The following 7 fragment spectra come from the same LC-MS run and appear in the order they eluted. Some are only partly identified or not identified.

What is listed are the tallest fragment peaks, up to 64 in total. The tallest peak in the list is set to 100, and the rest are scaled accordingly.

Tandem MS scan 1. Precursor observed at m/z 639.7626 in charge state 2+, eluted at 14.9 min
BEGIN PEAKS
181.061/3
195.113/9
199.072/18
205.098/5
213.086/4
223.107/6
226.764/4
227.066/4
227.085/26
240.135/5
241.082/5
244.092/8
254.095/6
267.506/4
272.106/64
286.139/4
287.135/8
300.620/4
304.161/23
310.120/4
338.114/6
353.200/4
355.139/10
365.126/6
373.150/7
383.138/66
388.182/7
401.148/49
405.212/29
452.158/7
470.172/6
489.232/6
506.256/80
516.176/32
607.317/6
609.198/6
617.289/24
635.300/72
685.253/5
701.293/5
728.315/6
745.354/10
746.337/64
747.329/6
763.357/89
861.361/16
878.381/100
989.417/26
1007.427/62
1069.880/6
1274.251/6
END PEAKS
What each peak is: 304.161 is y(2) | 405.212 is y(3) | 506.256 is y(4) | 635.300 is y(5) | 763.357 is y(6) | 878.381 is y(7) | 1007.427 is y(8) | 272.106 is b(2) | 401.148 is b(3) | 516.176 is b(4) | 287.135 is y(2)-NH3 | 388.182 is y(3)-NH3 | 489.232 is y(4)-NH3 | 617.289 is y(5)-H2O | 745.354 is y(6)-H2O | 746.337 is y(6)-NH3 | 861.361 is y(7)-NH3 | 989.417 is y(8)-H2O | 254.095 is b(2)-H2O | 383.138 is b(3)-H2O | 373.150 is a(3) | 244.092 is int DQ
Call: C(pyrocam)KEDQETTER
Certainty: 40%
Other contenders: none close

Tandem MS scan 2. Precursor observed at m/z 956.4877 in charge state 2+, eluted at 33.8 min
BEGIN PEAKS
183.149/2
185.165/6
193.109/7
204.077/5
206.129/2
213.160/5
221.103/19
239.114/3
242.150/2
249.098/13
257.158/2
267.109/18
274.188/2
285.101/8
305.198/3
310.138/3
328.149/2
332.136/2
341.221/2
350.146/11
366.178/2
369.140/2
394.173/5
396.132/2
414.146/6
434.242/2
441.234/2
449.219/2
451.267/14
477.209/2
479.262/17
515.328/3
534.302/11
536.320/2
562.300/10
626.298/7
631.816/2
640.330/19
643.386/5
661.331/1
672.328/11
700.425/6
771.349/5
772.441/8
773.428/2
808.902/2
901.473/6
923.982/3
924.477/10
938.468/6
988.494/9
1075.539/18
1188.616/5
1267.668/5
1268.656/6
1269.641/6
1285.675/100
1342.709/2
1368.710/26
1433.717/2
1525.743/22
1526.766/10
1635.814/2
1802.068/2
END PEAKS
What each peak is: 274.188 is y(2) | 515.328 is y(4) | 643.386 is y(5) | 772.441 is y(6) | 901.473 is y(7) | 988.494 is y(8) | 1075.539 is y(9) | 1188.616 is y(10) | 1285.675 is y(11) | 213.160 is b(2) | 479.262 is b(4) | 626.298 is b(5) | 257.158 is y(2)-NH3 | 1267.668 is y(11)-H2O | 1268.656 is y(11)-NH3 | 1368.710 is y(12)-CH4SO | 562.300 is b(5)-CH4SO | 185.165 is a(2) | 451.267 is a(4) | 923.982 is precursor-CH4SO 2+ | 239.114 is int EH-CO | 242.150 is int QL | 249.098 is int EH-H2O | 267.109 is int EH | 285.101 is int HM(ox) | 341.221 is int LQV | 366.178 is int VEH | 396.132 is int EHM(ox)-H2O | 414.146 is int EHM(ox) | 924.477 is precursor-CH4SO 2+ 13C
Call: LVEHM(ox)PISSEEQLQVR with an M+1 precursor
Certainty: 99%
Other contenders: none close
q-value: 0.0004
From protein: DUF4139 domain-containing protein (LMXM_08_29_2100, E9ALL3)
Protein positions: 557-572
Stretches of unproven order: L1-V2, E3-H4, L13-Q14, V15-R16

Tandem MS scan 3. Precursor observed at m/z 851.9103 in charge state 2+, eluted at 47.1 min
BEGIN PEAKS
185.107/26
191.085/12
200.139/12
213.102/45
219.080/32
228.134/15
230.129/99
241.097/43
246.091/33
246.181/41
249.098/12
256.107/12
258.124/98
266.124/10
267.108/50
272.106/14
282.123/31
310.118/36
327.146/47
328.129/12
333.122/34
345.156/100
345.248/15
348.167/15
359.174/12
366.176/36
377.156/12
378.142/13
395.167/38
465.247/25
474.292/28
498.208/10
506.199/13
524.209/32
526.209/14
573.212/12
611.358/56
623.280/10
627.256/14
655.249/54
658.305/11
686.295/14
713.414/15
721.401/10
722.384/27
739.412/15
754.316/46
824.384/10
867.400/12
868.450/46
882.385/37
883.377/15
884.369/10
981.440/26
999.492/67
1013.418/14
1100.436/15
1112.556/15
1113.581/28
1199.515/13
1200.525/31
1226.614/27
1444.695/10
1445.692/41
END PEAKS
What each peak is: 246.181 is y(2) | 345.248 is y(3) | 474.292 is y(4) | 611.358 is y(5) | 739.412 is y(6) | 868.450 is y(7) | 999.492 is y(8) | 1226.614 is y(10) | 1444.695 is y(12) | 258.124 is b(2) | 345.156 is b(3) | 721.401 is y(6)-H2O | 722.384 is y(6)-NH3 | 327.146 is b(3)-H2O | 573.212 is b(5)-NH3 | 686.295 is b(6)-NH3 | 230.129 is a(2) | 191.085 is int SM-CO | 200.139 is int NL-CO | 219.080 is int SM | 228.134 is int NL | 246.091 is int MN | 249.098 is int HE-H2O | 266.124 is int QH | 267.108 is int HE | 333.122 is int SMN | 348.167 is int HEV-H2O | 359.174 is int MNL | 366.176 is int HEV | 377.156 is int EQH-H2O | 395.167 is int EQH | 465.247 is int HEVV | 524.209 is int EQHE | 526.209 is int MEQH | 1445.692 is y(12) 13C
Call: WASMNLMEQHEVVK with an M+1 precursor
Certainty: 99%
Other contenders: none close
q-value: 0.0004
From protein: Uncharacterized protein (LMXM_19_0520, E9AS04)
Protein positions: 525-538
Stretches of unproven order: W1-A2, N5-L6, V13-K14

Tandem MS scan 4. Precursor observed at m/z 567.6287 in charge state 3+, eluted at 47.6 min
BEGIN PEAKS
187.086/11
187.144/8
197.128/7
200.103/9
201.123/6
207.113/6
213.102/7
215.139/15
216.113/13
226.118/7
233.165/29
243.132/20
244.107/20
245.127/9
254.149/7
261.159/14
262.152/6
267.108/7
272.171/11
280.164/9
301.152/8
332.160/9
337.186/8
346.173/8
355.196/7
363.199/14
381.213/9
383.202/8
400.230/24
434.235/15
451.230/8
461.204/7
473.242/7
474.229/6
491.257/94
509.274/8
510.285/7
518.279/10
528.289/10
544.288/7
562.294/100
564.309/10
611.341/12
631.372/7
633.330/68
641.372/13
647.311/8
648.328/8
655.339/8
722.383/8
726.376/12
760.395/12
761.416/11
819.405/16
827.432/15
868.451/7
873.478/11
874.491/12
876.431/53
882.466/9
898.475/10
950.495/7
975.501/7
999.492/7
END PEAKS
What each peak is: 400.230 is y(3) | 528.289 is y(4) | 641.372 is y(5) | 827.432 is y(7) | 898.475 is y(8) | 243.132 is b(2) | 510.285 is b(5) | 383.202 is y(3)-NH3 | 655.339 is b(6)-H2O | 215.139 is a(2)
Call: LEVPAYEAGELQPQR with an M+1 precursor
Certainty: 90%
Other contenders: none close
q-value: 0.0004
From protein: Uncharacterized protein (LMXM_27_2170, E9AZC3)
Protein positions: 375-389
Stretches of unproven order: L1-E2, V3-A5, Y6-E7, G9-E10, P13-R15

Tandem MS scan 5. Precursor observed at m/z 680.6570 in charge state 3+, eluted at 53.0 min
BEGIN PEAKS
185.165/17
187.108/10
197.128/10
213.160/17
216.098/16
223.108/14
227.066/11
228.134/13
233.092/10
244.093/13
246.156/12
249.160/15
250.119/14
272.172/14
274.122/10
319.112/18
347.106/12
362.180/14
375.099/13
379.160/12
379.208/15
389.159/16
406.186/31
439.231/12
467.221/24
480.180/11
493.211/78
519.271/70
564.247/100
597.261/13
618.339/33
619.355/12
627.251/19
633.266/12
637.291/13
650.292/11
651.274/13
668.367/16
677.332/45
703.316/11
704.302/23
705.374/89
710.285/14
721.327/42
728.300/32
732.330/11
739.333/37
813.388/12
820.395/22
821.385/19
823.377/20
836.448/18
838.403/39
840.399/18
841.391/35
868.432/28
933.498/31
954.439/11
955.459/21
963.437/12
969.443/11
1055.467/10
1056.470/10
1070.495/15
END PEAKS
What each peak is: 246.156 is y(2) | 406.186 is y(3) | 519.271 is y(4) | 618.339 is y(5) | 705.374 is y(6) | 868.432 is y(7) | 955.459 is y(8) | 1070.495 is y(9) | 467.221 is b(4) | 627.251 is b(5) | 728.300 is b(6) | 841.391 is b(7) | 969.443 is b(8) | 389.159 is y(3)-NH3 | 710.285 is b(6)-H2O | 823.377 is b(7)-H2O | 439.231 is a(4) | 813.388 is a(7)
Call: DTLHC(cam)TLQDSYSVLC(cam)AR with an M+1 precursor
Certainty: 90%
Other contenders: none close
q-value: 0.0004
From protein: Uncharacterized protein (LMXM_36_3300, E9ATA9)
Protein positions: 412-428
Stretches of unproven order: D1-H4, A16-R17

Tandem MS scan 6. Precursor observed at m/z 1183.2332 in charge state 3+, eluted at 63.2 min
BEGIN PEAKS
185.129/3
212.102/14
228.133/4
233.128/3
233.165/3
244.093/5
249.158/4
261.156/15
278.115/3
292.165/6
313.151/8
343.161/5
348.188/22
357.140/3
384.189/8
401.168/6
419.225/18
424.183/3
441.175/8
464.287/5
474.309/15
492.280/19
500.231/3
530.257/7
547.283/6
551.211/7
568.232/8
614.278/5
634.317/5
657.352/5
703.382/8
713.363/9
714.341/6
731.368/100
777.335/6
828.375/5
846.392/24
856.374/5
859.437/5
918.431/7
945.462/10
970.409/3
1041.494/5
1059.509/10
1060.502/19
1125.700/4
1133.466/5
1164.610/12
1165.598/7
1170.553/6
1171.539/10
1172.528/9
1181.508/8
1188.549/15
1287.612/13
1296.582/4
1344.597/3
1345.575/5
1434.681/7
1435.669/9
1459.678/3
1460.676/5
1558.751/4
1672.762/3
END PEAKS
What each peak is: 261.156 is y(3) | 348.188 is y(4) | 419.225 is y(5) | 547.283 is y(6) | 634.317 is y(7) | 731.368 is y(8) | 846.392 is y(9) | 945.462 is y(10) | 1060.502 is y(11) | 1188.549 is y(12) | 1287.612 is y(13) | 1434.681 is y(14) | 292.165 is b(2) | 492.280 is b(4) | 703.382 is b(6) | 1059.509 is b(10) | 530.257 is b(10) 2+ | 1459.678 is b(14) | 1558.751 is b(15) | 1672.762 is b(16) | 918.431 is b(17) 2+ | 713.363 is y(8)-H2O | 714.341 is y(8)-NH3 | 828.375 is y(9)-H2O | 1170.553 is y(12)-H2O | 1171.539 is y(12)-NH3 | 1041.494 is b(10)-H2O | 464.287 is a(4) | 212.102 is int PN | 228.133 is int VQ | 244.093 is int QD | 278.115 is int NY | 313.151 is int PSQ | 343.161 is int EVN | 357.140 is int PDGS | 384.189 is int PSQA | 401.168 is int PSSE | 424.183 is int PNPD | 441.175 is int NYY | 500.231 is int PSSEV | 568.232 is int PNPDGS | 614.278 is int PSSEVN | 1460.676 is b(14) 13C
Call: KYTVPNPDGSPSSEVNYYLFVQDVDPSQASGGK with an M+2 precursor
Certainty: 99%
Other contenders: none close
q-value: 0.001
From protein: EF-hand domain-containing protein (LMXM_11_0810, E9ANM5)
Protein positions: 457-489
Stretches of unproven order: K1-Y2, T3-V4, P5-N6, P7-S10, P11-E14, Y18-L19, G31-K33

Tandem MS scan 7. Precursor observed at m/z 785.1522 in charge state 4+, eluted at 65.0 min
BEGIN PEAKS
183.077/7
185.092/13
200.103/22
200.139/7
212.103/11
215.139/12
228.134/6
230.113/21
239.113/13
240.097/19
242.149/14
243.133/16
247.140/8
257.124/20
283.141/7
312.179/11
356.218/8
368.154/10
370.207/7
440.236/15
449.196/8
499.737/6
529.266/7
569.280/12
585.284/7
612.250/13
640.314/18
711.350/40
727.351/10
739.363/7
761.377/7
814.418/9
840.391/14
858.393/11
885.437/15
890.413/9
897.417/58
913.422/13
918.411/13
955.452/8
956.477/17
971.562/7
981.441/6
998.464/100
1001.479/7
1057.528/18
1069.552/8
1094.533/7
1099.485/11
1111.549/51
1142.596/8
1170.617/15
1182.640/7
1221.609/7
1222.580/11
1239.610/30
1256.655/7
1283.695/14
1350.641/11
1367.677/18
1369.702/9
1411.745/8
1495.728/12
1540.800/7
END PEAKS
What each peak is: 312.179 is y(2) | 440.236 is y(3) | 569.280 is y(4) | 640.314 is y(5) | 711.350 is y(6) | 840.391 is y(7) | 897.417 is y(8) | 998.464 is y(9) | 499.737 is y(9) 2+ | 1111.549 is y(10) | 1239.610 is y(11) | 1367.677 is y(12) | 1495.728 is y(13) | 230.113 is b(3) | 1069.552 is b(20) 2+ | 981.441 is y(9)-NH3 | 1094.533 is y(10)-NH3 | 1221.609 is y(11)-H2O | 1222.580 is y(11)-NH3 | 1350.641 is y(12)-NH3 | 739.363 is y(13)-H2O 2+ | 212.103 is b(3)-H2O | 200.103 is int AQ | 200.139 is int NI-CO | 215.139 is int IT | 228.134 is int NI | 242.149 is int LQ | 257.124 is int QQ | 370.207 is int LQQ
Call: SAAQTAASVREEVNILQQQITGEAAEQHR with an M+2 precursor
Certainty: 85%
Other contenders: none close
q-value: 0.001
From protein: Cilia- and flagella-associated protein 58 central coiled coil domain-containing protein (LMXM_02_0700, E9AJN2)
Protein positions: 419-447
Stretches of unproven order: S1-A3, Q4-L16, H28-R29

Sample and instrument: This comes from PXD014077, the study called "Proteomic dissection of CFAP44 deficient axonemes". Material from Leishmania mexicana MHOM/GT/2001/U1103 was analysed. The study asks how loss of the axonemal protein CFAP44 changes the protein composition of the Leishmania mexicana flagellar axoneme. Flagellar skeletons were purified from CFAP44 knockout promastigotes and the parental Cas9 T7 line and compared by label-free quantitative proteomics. Experimental condition: strain: MHOM/GT/2001/U1103 Cas9 T7; material: flagellar skeletons (axonemes) of promastigotes; genotype: parental (Cas9 T7); extract: detergent- and salt-insoluble flagellar skeleton fraction. Protease for the digest: trypsin. The spectra come from Q Exactive, and fragmentation was by HCD.